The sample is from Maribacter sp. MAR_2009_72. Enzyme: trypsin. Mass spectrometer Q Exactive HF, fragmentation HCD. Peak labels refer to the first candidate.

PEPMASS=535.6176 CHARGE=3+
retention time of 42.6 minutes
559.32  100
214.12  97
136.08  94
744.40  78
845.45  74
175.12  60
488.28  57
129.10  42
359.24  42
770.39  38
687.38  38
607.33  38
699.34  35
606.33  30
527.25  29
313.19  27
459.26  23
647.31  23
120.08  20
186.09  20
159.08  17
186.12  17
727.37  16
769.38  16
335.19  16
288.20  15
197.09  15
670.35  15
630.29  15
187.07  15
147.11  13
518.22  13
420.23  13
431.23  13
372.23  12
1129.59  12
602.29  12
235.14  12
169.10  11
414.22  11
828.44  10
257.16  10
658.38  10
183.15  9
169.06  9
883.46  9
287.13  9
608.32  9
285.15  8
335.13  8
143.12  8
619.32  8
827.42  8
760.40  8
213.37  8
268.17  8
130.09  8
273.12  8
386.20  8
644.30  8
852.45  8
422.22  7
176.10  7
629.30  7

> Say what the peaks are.
175.12 (y1); 288.20 (y2); 359.24 (y3); 488.28 (y4); 559.32 (y5); 687.38 (y6); 744.40 (y7); 845.45 (y8); 1129.59 (y12); 214.12 (b2); 313.19 (b3); 647.31 (b7); 760.40 (b8); 670.35 (y6-NH3); 335.19 (y6-H2O^2); 727.37 (y7-NH3); 414.22 (y8-H2O^2); 197.09 (b2-NH3); 629.30 (b7-H2O); 630.29 (b7-NH3); 186.12 (a2); 619.32 (a7); 159.08 (int TG); 186.09 (int GQ); 285.15 (int GGGI); 287.13 (int TGQ); 335.13 (int YGGG); 136.08 (imm(Y))

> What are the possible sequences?
VNVYGGGITGQAEAIR, 0.99